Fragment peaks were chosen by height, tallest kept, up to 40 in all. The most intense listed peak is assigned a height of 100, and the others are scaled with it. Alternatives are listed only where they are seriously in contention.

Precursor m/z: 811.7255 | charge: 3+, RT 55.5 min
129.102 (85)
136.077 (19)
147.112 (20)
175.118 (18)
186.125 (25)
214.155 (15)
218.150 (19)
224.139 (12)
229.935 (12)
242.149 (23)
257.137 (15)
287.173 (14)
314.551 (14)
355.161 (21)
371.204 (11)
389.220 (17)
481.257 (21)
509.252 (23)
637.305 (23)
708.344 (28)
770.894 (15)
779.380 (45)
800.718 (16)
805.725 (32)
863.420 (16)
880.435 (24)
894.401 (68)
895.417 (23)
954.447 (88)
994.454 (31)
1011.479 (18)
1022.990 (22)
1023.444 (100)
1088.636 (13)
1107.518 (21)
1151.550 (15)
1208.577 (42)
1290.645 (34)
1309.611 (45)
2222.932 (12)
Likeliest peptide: QMFHPEQLITGKEDAANNYAR (99%)
Mass error: +0.2 ppm | Share of listed intensity explained: 56% | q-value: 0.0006 | Precursor neutral mass: 2432.155 Da | Order not shown by the fragments: Q1-L8, N17-A20
Peak labels:
136.077,immonium Y
175.118,y1
186.125,internal GK
214.155,internal QL-CO
242.149,internal QL
287.173,internal TGK
355.161,internal PEQ
637.305,y5
708.344,y6
779.380,y7
805.725,precursor-H2O^3+
863.420,b15^2+
894.401,y8
994.454,b8-NH3
1011.479,b8
1023.444,y9
1107.518,b9-NH3
1151.550,y10
1208.577,y11
1309.611,y12

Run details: Protein digestion was performed with trypsin. Spectra from Q Exactive HF.